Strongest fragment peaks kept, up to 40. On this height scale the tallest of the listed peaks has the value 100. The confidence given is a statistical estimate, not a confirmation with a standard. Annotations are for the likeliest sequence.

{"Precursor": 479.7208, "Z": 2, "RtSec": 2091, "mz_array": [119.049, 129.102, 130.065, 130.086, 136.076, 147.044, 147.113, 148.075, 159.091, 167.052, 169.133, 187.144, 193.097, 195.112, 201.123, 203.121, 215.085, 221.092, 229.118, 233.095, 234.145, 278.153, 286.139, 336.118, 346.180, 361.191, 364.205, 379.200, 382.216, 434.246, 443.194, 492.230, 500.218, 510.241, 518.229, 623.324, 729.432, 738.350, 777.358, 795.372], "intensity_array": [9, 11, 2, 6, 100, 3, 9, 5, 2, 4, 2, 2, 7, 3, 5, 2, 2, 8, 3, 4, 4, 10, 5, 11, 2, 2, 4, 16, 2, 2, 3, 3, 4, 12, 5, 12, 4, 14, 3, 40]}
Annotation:
  147.113 y1 +K
  278.153 y2 +M
  379.200 y3 +T
  510.241 y4 +M
  623.324 y5 +I
  738.350 y6 +D
  795.372 y7 +G
  221.092 b2 +YG
  336.118 b3 +D
  129.102 y1-H2O
  130.086 y1-NH3
  361.191 y3-H2O
  492.230 y4-H2O
  777.358 y7-H2O
  193.097 a2
  201.123 internal-DI-CO
  215.085 internal-MT-H2O
  229.118 internal-DI
  233.095 internal-MT
  286.139 internal-GDI
  346.180 internal-IMT
  136.076 imm. Y
Possible identities:
1. YGDIMTMK, very high, 99%
Modified residues: none
Mass error: -3.1 ppm
Intensity explained: 82%
Neutral mass: 957.427 Da

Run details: Source species: Homo sapiens. Fragmentation used: HCD.